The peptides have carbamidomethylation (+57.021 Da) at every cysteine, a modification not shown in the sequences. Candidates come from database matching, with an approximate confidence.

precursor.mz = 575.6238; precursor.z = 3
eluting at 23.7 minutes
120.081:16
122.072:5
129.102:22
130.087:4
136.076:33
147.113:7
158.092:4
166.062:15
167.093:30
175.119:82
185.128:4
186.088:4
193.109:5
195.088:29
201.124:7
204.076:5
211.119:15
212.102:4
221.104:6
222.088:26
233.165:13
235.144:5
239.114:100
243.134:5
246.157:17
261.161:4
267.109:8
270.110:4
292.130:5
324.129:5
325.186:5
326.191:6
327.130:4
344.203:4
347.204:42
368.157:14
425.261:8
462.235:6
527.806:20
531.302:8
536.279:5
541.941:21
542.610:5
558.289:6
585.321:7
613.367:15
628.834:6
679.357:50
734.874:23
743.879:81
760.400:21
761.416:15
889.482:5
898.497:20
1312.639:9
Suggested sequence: THETSDRPSTPILDR, probability 99%
Modified residues: none
Monoisotopic mass: 1723.8489 Da
Precursor mass error: +0.4 ppm
Cleavages seen: 9 of 14
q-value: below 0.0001
Protein: 1-deoxy-D-xylulose-5-phosphate synthase (dxs, A1AZ20)
Location: 2-16
Organism: Paracoccus denitrificans
Precursor neutral mass: 1723.850 Da
Stretches of unproven order: P8-T10, P11-D14
Matched peaks: 175.119 (y1), 613.367 (y5), 898.497 (y8), 527.806 (y9(2+)), 585.321 (y10(2+)), 628.834 (y11(2+)), 679.357 (y12(2+)), 743.879 (y13(2+)), 541.941 (y14(3+)), 239.114 (b2), 368.157 (b3), 158.092 (y1-NH3), 734.874 (y13-H2O(2+)), 221.104 (b2-H2O), 327.130 (b6-H2O(2+)), 211.119 (a2), 267.109 (int HE)

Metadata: organism=Paracoccus denitrificans PD1222. Sample conditions: strain: PD1222; material: cells; time: mid-exponential phase; extract: SDS lysate, tryptic peptides (SP3). Proteins were cut into peptides with trypsin. The instrument was Q Exactive.